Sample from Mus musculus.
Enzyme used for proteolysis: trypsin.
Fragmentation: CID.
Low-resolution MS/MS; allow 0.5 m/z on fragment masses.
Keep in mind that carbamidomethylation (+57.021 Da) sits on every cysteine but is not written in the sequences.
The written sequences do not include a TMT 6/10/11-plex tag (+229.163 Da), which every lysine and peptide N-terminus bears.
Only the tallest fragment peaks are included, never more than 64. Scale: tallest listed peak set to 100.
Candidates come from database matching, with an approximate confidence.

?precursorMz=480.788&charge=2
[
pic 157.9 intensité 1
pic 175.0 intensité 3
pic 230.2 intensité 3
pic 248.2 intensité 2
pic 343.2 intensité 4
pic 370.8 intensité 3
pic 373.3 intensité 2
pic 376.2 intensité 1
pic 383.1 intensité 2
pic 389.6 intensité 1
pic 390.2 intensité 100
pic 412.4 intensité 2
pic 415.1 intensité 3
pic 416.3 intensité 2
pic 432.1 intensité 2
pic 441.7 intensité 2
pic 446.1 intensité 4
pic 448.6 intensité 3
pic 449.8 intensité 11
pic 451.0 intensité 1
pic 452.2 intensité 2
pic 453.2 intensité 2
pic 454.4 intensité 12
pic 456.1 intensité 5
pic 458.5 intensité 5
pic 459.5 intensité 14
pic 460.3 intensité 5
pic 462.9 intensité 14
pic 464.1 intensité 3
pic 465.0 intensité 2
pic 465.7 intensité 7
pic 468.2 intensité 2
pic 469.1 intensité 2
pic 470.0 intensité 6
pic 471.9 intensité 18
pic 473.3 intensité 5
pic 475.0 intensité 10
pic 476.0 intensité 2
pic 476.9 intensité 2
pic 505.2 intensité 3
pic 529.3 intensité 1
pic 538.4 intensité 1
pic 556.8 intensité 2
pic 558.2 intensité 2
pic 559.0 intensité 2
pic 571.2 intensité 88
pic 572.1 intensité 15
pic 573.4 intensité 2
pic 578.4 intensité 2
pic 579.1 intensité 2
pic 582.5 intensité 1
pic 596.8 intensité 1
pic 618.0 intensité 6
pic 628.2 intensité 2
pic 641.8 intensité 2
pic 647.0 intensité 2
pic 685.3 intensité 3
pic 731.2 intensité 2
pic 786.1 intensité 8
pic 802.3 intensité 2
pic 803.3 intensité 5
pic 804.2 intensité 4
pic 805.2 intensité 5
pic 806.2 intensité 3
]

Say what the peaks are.
175.0	y1
343.2	b1
390.2	y4
456.1	b2
471.9	prec-H2O(2+)
505.2	y5
571.2	b3
572.1	b3 isotope
628.2	b4
685.3	b5
786.1	b6

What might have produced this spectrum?
LLDGGTR - strong

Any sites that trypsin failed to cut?
No missed cleavages.

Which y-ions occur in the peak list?
y1, y4 and y5.

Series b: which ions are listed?
b1, b2, b3, b4, b5 and b6.